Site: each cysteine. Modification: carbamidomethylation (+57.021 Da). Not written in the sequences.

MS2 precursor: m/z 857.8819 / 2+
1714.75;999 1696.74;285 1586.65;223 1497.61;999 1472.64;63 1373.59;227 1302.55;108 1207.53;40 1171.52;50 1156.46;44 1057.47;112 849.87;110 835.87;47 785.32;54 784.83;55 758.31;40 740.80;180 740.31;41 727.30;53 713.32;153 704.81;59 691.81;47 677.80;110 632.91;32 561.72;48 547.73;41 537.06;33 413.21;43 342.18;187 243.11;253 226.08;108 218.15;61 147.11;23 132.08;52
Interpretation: NQVAMNPNNTIFDAK with a calcium ion in place of two protons (+37.947 Da) (unlocalised)
Confidence in the match: probable
Labelled peaks:
m/z 147.11: y1
m/z 218.15: y2
m/z 226.08: b2-NH3
m/z 243.11: b2
m/z 342.18: b3
m/z 413.21: b4
m/z 1057.47: y9
m/z 1171.52: y10
m/z 1302.55: y11
m/z 1373.59: y12
m/z 1472.64: y13
m/z 1497.61: b13
m/z 1714.75: prec

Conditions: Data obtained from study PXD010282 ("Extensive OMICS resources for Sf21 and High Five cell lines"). The study's record names Spodoptera frugiperda and Trichoplusia ni. Sample details: strain: High Five; material: cells; extract: tryptic peptides, high pH reversed-phase prefractionated; method: MaxQuant Andromeda peak list, HCD FTMS. Digestion enzyme: trypsin. Where isotope peaks gave a fragment's charge, it was converted to its singly charged m/z.